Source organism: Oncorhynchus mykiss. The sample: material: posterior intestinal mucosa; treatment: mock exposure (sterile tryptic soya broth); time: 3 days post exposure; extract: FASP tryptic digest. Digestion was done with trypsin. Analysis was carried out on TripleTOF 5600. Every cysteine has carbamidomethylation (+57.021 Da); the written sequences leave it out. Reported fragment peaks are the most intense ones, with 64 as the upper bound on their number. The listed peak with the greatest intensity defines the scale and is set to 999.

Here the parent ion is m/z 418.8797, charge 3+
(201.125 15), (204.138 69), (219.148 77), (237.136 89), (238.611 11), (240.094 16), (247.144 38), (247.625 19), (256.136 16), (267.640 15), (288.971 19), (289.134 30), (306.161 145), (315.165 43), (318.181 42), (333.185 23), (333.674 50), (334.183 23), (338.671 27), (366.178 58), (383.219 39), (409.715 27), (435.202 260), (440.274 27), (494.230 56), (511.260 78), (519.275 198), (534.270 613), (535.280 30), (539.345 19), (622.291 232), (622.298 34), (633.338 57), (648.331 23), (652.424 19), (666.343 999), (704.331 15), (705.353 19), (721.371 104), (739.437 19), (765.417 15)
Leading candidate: VHEQQVVEMR, probability 0.99
Formula: C52H87N17O17S; Theoretical neutral mass: 1253.6187 Da; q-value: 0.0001; Precursor neutral mass: 1253.617 Da; Residues whose order the peaks leave open: V1-H2, M9-R10
Matched peaks:
| m/z | ion |
|---|---|
| 237.136 | b2+ |
| 247.625 | b4++ |
| 267.640 | y4++ |
| 289.134 | y2-NH3+ |
| 306.161 | y2+ |
| 366.178 | b3+ |
| 435.202 | y3+ |
| 494.230 | b4+ |
| 534.270 | y4+ |
| 622.291 | b5+ |
| 633.338 | y5+ |
| 704.331 | b6-NH3+ |
| 721.371 | b6+ |